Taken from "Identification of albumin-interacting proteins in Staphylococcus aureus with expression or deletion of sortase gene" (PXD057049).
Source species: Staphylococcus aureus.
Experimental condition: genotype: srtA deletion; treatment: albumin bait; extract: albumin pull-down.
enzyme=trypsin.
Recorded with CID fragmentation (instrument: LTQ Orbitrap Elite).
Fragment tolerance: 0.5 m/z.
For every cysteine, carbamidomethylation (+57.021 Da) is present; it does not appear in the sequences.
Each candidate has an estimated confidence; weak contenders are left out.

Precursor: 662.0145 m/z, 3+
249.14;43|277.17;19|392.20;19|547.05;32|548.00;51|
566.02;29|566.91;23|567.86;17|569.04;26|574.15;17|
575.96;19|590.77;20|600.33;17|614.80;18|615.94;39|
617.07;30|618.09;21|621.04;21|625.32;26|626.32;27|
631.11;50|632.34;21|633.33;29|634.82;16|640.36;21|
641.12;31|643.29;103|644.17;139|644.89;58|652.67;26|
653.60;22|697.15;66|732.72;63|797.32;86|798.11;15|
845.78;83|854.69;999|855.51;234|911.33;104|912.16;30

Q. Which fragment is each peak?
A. y(10) 2+ (640.36), y(11) 2+ +L (697.15), y(12) 2+ +A (732.72), y(13) 2+ +E (797.32), y(14) 2+ +D (854.69), y(15) 2+ +L (911.33), b(2) +YL (277.17), b(3) +D (392.20), a(2) (249.14), y(14)-H2O 2+ or y(14)-NH3 2+ (845.78)

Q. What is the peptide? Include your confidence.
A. YLDEALEEYINDLKKK - very high, 99%

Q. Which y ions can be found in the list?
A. y10, y11, y12, y13, y14 and y15.

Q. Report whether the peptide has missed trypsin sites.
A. 2 (after K14 and K15).

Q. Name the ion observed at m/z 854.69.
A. m/z 854.69 corresponds to y(14) 2+, i.e. the last 14 residues (DEALEEYINDLKKK), charge 2+.

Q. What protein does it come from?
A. Lipoteichoic acid synthase (ltaS, Q99VQ4), residues 447 to 462.